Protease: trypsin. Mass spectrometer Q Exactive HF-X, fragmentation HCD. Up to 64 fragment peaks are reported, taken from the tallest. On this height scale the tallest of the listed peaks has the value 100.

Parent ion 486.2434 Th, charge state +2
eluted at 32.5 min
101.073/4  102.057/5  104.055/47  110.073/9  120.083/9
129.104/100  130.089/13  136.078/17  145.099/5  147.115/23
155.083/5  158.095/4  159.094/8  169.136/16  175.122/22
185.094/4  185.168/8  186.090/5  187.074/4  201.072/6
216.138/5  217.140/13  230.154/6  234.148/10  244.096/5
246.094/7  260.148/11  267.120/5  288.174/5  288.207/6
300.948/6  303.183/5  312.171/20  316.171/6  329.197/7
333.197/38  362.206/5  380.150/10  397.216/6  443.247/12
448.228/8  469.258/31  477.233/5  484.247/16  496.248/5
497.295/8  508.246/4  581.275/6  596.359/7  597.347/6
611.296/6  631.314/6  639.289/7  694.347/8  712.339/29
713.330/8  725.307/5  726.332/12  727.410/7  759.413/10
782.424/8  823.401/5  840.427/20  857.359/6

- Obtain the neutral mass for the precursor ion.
  970.472 Da, i.e. (m/z − 1.00728) × 2.

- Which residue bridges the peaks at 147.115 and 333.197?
  The gap equals 186.082 and corresponds to tryptophan (W), which has a residue mass of 186.079.

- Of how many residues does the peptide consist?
  It has 7 residues.

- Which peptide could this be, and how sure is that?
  {"MKTYDWK": 0.99}

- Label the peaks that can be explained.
  147.115 = y1, 333.197 = y2, 448.228 = y3, 611.296 = y4, 712.339 = y5, 260.148 = b2, 639.289 = b5, 129.104 = y1-18, 130.089 = y1-17, 316.171 = y2-17, 823.401 = y6-17, 477.233 = p-18^2, 380.150 = TYD internal, 508.246 = KTYD internal, 104.055 = M immonium, 136.078 = Y immonium, 159.094 = W immonium

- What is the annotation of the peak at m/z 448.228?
  The ion y3 gives the peak at m/z 448.228; it corresponds to the last 3 residues (DWK), charge 1+.

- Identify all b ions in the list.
  b2 and b5.